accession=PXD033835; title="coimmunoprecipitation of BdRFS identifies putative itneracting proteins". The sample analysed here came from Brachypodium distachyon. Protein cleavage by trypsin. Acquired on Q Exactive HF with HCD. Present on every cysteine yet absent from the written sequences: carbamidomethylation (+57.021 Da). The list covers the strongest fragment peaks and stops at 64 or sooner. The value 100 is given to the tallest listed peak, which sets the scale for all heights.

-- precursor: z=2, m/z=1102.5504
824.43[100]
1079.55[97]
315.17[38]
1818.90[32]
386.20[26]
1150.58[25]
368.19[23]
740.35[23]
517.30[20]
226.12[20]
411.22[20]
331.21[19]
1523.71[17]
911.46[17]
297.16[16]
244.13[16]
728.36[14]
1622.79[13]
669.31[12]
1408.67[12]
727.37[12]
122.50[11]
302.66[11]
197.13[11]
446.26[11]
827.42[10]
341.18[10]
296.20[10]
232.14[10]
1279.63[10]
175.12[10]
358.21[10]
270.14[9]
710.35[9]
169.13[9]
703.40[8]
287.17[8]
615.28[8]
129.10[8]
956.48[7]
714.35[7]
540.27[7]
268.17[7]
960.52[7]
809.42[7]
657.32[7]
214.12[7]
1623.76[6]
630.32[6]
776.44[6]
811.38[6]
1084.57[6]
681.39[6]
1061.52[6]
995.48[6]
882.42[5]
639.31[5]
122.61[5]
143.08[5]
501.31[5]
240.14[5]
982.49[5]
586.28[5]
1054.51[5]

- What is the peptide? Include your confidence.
  ATAAAPVVDEEAPASPPPSDVGR
Confidence: confident, 99%

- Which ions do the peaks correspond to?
  y1 +R	175.12
y2 +G	232.14
y3 +V	331.21
y6 +PSD	630.32
y7 +P	727.37
y8 +P	824.43
y9 +S	911.46
y10 +A	982.49
y11 +P	1079.55
y12 +A	1150.58
y13 +E	1279.63
y14 +E	1408.67
y15 +D	1523.71
y16 +V	1622.79
y18 +PV	1818.90
b3 +ATA	244.13
b4 +A	315.17
b5 +A	386.20
b8 +PVV	681.39
b11 +DEE	1054.51
y7-NH3	710.35
b3-H2O	226.12
b4-H2O	297.16
b5-H2O	368.19
a4	287.17
a5	358.21
int(AA)	143.08
int(PV-CO)	169.13
int(PV)	197.13
int(AAA)	214.12
int(AAP)	240.14
int(APV)	268.17
int(PVV)	296.20
int(PVVD)	411.22
int(PVVDE)	540.27
int(PVVDEE)	669.31